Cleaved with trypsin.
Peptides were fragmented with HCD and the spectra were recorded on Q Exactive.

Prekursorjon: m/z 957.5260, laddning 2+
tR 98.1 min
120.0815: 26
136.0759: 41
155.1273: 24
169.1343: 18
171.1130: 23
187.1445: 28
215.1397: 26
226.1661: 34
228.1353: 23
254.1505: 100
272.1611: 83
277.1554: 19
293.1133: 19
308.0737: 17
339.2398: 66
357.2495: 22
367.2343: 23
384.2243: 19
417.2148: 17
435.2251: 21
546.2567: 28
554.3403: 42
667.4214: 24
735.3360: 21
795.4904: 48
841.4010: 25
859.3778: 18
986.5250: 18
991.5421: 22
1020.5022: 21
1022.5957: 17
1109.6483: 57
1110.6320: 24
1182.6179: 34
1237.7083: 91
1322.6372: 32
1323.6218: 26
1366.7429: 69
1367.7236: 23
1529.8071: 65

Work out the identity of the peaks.
155.1273 = y1, 226.1661 = y2, 554.3403 = y5, 667.4214 = y6, 795.4904 = y7, 1022.5957 = y9, 1109.6483 = y10, 1237.7083 = y12, 1366.7429 = y13, 1529.8071 = y14, 171.1130 = b2, 272.1611 = b3, 254.1505 = b3-H2O, 367.2343 = b4-H2O, 187.1445 = internal-TI-CO, 215.1397 = internal-TI, 228.1353 = internal-NI, 277.1554 = internal-IY, 293.1133 = internal-YE, 435.2251 = internal-GTIY, 136.0759 = immonium Y

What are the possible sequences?
IGTIYEGASNIQLNTIAK[+8.0142] [very strong]

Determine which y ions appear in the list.
y1, y2, y5, y6, y7, y9, y10, y12, y13 and y14.